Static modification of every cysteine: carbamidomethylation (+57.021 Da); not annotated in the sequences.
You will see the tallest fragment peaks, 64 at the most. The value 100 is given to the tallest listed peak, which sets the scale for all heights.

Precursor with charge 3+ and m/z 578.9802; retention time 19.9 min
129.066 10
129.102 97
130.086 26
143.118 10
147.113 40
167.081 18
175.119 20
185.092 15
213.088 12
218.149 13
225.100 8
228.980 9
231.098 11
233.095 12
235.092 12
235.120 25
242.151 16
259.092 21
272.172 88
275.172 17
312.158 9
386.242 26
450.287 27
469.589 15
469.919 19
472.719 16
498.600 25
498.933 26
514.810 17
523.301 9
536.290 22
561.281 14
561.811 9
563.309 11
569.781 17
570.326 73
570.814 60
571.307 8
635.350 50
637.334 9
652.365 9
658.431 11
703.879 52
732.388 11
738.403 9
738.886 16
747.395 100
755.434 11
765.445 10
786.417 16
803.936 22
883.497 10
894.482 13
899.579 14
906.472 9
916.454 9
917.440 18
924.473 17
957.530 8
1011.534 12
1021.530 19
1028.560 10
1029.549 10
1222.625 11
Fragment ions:
y1: 175.119
y2: 272.172
y10++: 635.350
y11++: 703.879
y12++: 747.395
y12+++: 498.600
y13++: 803.936
y13+++: 536.290
b2: 129.066
b3: 242.151
b13++: 732.388
y12-NH3++: 738.886
y12+++ M+1: 498.933
Leading candidate: GAISHINREEVKEPR [very likely]
PTMs: none; Formula: C73H123N25O24; Calculated mass: 1733.9173 Da; Precursor mass error: +0.9 ppm; Explained intensity: 33%; Cleavages seen: 6 of 14; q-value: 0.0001; Order not fixed by the main ion series: G1-A2, I6-E13

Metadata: Experimental condition: organism: Metallosphaera javensis; material: whole cells; treatment: none (host monoculture). The peptides result from digestion with trypsin. Fragment spectra were generated by HCD and measured on Orbitrap Exploris 480.